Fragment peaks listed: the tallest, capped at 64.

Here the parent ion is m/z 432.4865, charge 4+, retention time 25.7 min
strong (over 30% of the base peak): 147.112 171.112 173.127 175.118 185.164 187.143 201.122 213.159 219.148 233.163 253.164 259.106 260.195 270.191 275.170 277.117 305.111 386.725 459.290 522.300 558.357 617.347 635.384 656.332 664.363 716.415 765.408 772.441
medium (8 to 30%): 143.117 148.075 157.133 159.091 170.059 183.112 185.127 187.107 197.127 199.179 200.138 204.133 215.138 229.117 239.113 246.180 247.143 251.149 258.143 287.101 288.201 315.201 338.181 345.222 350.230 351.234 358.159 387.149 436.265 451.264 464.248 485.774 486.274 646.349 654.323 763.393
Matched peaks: 175.12 is y1 +R; 338.18 is y2 +Y; 451.26 is y3 +L; 522.30 is y4 +A; 635.38 is y5 +L; 772.44 is y6 +H; 386.73 is y6++; 485.77 is y8++ +PT; 270.19 is b2 +LR; 656.33 is b6; 253.16 is b2-NH3; 436.27 is b4-H2O; 387.15 is internal-PSSD; 486.27 is y8++ 13C
Rank 1: LRPSSDTPTHLALYR [near certain]
Modified residues: none | Molecular formula: C76H123N23O23 | Explained intensity: 25% | Cleavages seen: 9 of 14 | Neutral mass: 1725.917 Da | Stretches of unproven order: L1-R2, P3-D6, P8-T9

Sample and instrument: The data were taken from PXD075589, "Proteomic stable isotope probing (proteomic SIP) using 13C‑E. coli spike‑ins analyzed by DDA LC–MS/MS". Digestion: trypsin. Setup: Orbitrap Fusion, HCD.